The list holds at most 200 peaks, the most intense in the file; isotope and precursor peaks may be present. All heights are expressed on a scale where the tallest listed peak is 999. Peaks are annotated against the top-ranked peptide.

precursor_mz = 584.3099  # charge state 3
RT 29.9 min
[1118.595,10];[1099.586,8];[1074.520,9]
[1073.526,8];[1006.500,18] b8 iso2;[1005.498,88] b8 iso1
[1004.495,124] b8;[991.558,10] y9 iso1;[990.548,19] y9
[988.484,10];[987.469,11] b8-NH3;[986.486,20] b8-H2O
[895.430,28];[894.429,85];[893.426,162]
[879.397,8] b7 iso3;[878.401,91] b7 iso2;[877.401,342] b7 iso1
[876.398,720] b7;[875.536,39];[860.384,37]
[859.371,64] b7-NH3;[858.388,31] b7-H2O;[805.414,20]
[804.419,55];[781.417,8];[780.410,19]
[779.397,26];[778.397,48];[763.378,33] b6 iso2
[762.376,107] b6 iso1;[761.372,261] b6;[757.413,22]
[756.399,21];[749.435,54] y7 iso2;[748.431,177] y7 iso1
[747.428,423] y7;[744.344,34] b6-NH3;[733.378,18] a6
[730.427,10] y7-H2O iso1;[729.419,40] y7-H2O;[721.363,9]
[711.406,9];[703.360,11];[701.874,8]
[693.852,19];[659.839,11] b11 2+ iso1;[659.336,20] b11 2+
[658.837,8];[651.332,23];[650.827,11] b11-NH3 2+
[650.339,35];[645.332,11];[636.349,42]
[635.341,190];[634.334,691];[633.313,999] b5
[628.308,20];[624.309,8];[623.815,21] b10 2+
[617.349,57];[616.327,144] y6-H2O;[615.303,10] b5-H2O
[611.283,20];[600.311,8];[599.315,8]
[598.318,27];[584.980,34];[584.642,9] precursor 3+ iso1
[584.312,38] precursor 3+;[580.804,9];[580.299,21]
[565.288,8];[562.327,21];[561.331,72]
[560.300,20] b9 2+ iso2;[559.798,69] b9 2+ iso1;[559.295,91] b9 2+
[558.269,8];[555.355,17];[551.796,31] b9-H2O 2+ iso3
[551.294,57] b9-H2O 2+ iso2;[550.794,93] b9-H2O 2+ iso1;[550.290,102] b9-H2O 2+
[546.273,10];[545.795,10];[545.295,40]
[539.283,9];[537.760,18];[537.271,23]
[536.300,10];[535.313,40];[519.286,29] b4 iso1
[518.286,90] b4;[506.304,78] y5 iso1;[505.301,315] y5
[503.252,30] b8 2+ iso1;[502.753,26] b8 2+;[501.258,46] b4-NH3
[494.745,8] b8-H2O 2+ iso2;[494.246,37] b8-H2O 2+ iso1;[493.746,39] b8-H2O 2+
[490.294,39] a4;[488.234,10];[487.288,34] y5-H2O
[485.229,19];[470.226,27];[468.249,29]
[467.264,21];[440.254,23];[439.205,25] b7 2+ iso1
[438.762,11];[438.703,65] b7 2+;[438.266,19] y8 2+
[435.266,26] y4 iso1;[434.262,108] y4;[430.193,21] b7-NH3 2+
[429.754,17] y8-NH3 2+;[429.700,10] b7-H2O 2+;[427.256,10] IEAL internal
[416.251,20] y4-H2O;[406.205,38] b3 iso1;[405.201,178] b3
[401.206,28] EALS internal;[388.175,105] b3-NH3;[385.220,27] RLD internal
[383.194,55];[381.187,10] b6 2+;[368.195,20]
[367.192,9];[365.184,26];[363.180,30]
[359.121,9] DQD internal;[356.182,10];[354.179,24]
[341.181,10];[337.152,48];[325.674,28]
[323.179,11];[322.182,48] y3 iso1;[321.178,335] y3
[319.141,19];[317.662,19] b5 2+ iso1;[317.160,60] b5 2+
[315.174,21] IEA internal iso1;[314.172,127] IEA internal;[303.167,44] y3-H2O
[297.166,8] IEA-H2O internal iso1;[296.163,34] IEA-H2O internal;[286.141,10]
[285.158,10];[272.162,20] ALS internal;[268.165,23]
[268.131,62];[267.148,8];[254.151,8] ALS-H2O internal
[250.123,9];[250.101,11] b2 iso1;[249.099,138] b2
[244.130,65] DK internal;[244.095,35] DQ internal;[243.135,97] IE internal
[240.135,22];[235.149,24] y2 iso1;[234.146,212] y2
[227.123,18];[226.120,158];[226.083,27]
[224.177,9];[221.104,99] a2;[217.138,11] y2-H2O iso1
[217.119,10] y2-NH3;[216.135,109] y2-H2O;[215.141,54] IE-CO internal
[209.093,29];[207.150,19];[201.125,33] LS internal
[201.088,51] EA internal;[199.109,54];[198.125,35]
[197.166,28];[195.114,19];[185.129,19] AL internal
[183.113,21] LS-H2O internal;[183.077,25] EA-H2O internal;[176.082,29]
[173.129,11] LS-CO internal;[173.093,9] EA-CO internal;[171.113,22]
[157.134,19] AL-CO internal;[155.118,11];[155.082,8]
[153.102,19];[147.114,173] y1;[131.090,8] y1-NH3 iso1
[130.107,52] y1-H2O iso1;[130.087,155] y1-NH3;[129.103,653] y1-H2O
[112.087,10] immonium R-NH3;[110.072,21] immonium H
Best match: (-17.03)-QHRLDQDKIEALSSK (high)
PTMs: cyclisation to pyroglutamate on the N-terminus; Calculated monoisotopic mass: 1749.9010 Da; Error: +3.9 ppm; Share of listed intensity explained: 73%; From protein: TNF receptor-associated factor 2 (TRAF2, Q12933); Residues: 306-320; Order not fixed by the main ion series: Q1-H2

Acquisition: Sample species: Homo sapiens. Proteins were proteolysed with trypsin. Precursors were fragmented using HCD.